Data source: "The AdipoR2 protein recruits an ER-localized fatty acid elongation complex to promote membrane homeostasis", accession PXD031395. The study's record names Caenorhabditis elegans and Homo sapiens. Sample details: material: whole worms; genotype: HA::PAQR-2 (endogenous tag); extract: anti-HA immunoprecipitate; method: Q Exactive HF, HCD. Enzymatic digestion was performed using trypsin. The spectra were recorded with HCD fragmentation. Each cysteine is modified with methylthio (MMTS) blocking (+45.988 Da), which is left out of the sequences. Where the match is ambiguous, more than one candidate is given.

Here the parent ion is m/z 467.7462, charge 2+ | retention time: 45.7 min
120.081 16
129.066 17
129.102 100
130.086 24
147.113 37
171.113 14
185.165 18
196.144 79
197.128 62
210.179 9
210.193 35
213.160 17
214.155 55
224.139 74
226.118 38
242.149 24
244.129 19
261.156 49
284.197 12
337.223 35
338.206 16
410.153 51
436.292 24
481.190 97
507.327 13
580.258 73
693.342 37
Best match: QLIVACNK, probability 99%
PTMs: only the fixed ones | Calculated mass: 933.4776 Da | Explained intensity: 76% | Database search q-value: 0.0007 | From protein: Elongation factor 1-alpha (eef-1A.1, P53013) | Location: 147-154 | Order not shown by the fragments: Q1-L2
Fragment assignments: y1 (147.113) | y2 (261.156) | y3 (410.153) | y4 (481.190) | y5 (580.258) | y6 (693.342) | b2 (242.149) | y1-H2O (129.102) | y1-NH3 (130.086) | y2-NH3 (244.129) | b2-H2O (224.139) | b3-H2O (337.223) | b3-NH3 (338.206) | b4-H2O (436.292) | b5-H2O (507.327) | a2 (214.155) | internal VA (171.113) | internal IV-CO (185.165) | internal IV (213.160) | internal IVA (284.197)